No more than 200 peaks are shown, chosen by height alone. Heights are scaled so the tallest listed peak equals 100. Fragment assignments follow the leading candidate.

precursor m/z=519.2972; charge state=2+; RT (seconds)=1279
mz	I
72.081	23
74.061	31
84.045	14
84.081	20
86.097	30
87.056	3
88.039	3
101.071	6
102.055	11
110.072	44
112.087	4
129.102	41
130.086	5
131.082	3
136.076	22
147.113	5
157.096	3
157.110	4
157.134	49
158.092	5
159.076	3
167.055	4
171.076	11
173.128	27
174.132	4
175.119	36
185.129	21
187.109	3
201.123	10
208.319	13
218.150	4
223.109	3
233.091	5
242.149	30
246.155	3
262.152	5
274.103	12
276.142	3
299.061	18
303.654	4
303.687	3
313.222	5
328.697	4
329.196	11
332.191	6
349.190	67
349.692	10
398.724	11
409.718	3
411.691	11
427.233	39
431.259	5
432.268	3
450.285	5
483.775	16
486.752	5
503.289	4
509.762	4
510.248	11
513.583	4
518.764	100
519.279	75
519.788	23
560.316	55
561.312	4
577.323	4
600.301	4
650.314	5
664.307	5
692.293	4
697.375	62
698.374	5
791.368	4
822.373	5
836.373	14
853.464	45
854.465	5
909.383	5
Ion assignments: [(175.119, "y1"), (503.289, "y4"), (560.316, "y5"), (697.375, "y6"), (349.190, "y6++"), (398.724, "y7++"), (853.464, "y8"), (427.233, "y8++"), (483.775, "y9++"), (185.129, "b2"), (242.149, "b3"), (158.092, "y1-NH3"), (157.134, "a2"), (129.102, "int. GV-CO"), (157.096, "int. GV"), (173.128, "int. TV-CO"), (201.123, "int. TV"), (72.081, "imm(V)"), (74.061, "imm(T)"), (84.045, "imm(Q-NH3)"), (86.097, "imm(L/I)"), (101.071, "imm(Q)"), (110.072, "imm(H)"), (112.087, "imm(R-NH3)"), (174.132, "int. TV-CO 13C"), (349.692, "y6++ 13C"), (698.374, "y6 13C"), (854.465, "y8 13C")]
Possible peptides:
- AIGVHGQTVR (prob. 99%)
Formula: C44H76N16O13; Calculated monoisotopic mass: 1036.5778 Da; Precursor mass error: +2.0 ppm; Share of listed intensity explained: 58%; Cleavages seen: 7 of 9; Neutral mass: 1036.580 Da

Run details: The sample was prepared from Burkholderia sp. H5.7(2011). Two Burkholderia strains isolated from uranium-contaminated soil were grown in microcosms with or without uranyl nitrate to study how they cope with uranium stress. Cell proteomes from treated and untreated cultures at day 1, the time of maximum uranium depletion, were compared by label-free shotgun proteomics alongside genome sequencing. The sample: strain: SRS-46; genome: SAMN08567954; material: cells; treatment: uranyl nitrate; dose: 1000 µM uranium; time: 1 day; medium: 4 M medium with 0.04% yeast extract. The proteins underwent trypsin digestion. Instrument: Q Exactive.